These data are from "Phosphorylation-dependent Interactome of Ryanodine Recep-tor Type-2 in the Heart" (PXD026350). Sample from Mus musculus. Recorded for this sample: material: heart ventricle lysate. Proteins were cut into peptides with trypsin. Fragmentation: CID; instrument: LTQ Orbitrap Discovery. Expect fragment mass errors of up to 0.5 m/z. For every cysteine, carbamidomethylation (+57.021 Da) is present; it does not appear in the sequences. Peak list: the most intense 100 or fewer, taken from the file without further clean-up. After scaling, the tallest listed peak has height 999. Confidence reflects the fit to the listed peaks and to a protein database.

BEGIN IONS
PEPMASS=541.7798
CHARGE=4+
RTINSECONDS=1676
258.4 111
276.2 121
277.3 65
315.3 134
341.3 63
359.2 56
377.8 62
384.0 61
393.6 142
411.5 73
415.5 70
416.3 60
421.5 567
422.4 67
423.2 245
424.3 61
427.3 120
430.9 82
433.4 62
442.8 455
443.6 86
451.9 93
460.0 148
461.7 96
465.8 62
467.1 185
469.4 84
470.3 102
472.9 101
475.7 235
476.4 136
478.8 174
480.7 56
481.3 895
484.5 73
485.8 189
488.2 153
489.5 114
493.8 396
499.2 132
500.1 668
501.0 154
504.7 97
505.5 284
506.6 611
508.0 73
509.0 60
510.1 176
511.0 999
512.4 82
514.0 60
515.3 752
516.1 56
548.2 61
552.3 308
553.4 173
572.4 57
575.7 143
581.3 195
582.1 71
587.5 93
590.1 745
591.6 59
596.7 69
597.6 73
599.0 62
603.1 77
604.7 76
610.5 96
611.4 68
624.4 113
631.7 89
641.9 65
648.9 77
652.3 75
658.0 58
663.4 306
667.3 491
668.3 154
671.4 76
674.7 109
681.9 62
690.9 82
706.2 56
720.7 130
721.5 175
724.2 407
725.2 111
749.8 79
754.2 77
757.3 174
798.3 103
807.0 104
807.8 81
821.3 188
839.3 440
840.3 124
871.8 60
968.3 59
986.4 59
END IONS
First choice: RIKVEKPVVEM(ox)DGDEM(ox)TR (very high, 98%)
Modifications: oxidation on M11 and oxidation on M16 | Formula: C89H154N26O32S2 | Calculated mass: 2163.0664 Da | Precursor error: +10.9 ppm | Matched intensity: 38% | Cleavages seen: 8 of 17 | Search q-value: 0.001 | Taxon: Mus musculus | Observed mass: 2163.090 Da
Peak identities: 276.2 y2, 377.8 b6++, 423.2 y3, 424.3 y3 isotope, 442.8 b11+++, 469.4 a4, 481.3 b12+++, 493.8 y8++, 500.1 b13+++, 552.3 y4, 590.1 b10++, 663.4 b11++, 667.3 y5, 668.3 y5 isotope, 724.2 y6, 725.2 y6 isotope, 807.0 b14++, 821.3 y7-H2O, 839.3 y7, 840.3 y7 isotope, 986.4 y8